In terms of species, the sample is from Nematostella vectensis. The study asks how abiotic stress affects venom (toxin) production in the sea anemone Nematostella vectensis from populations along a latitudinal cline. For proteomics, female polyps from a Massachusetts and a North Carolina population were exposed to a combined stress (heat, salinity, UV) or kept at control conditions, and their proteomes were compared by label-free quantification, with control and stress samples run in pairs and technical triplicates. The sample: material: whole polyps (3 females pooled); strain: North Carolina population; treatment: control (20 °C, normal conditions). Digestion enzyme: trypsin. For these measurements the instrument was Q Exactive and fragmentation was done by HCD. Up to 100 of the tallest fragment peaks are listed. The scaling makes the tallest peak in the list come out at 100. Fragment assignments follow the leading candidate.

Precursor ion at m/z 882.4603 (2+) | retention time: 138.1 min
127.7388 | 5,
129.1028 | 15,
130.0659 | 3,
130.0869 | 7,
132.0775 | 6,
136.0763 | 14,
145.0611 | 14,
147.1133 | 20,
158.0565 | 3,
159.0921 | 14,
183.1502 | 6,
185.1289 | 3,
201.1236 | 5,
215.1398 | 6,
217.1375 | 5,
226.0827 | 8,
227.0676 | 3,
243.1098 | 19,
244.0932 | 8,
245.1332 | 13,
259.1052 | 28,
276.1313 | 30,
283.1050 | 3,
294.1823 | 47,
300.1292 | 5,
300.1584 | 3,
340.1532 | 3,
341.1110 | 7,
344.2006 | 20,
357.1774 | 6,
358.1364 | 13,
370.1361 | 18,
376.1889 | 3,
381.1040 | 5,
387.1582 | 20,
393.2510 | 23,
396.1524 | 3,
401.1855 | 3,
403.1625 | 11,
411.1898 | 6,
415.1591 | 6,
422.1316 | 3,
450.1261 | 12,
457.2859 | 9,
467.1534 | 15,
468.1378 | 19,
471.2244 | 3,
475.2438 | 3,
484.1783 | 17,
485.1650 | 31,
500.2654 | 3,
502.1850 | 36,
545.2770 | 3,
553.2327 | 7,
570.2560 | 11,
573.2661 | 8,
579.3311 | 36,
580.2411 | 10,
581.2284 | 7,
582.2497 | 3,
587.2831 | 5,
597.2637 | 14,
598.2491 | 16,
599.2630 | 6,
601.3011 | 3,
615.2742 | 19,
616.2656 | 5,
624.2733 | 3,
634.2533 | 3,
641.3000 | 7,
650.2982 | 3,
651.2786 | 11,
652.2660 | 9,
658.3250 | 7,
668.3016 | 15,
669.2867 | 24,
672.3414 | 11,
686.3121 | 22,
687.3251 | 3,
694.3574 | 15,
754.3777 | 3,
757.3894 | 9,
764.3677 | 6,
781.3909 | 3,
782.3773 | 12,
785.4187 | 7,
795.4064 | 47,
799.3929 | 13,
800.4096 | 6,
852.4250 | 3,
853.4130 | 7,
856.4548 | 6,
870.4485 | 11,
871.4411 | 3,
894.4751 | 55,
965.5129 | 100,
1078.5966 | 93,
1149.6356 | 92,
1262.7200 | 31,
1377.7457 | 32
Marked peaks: 129.10: y1-H2O, 130.09: y1-NH3, 145.06: b2, 147.11: y1, 159.09: imm(W), 185.13: internal LA, 201.12: internal VT, 243.11: internal NQ, 244.09: internal QD, 259.11: b3, 294.18: y2, 300.13: internal GNQ, 300.16: internal DLA, 357.18: internal QDL, 358.14: internal NQD, 370.14: b4-NH3, 393.25: y3, 401.19: internal DWV, 403.16: internal TDW, 415.16: internal GNQD, 471.22: internal NQDL, 484.18: b5-H2O, 485.17: b5-NH3, 579.33: y4, 587.28: a6, 597.26: b6-H2O, 598.25: b6-NH3, 615.27: b6, 668.30: b7-H2O, 669.29: b7-NH3, 686.31: b7, 694.36: y5, 781.39: b8-H2O, 782.38: b8-NH3, 795.41: y6, 799.39: b8, 852.43: b9-H2O, 853.41: b9-NH3, 894.48: y7, 965.51: y8, 1078.60: y9, 1149.64: y10, 1262.72: y11, 1377.75: y12
Putative peptide: SGNQDLALAVTDWVFK (confidence 99%)
Formula: C80H122N20O25 | Matched intensity: 69% | Source protein: Dolichyl-diphosphooligosaccharide--protein glycosyltransferase 48 kDa subunit (NEMVEDRAFT_v1g186036, A7S5W3) | Protein's organism: Nematostella vectensis | Measured neutral mass: 1762.906 Da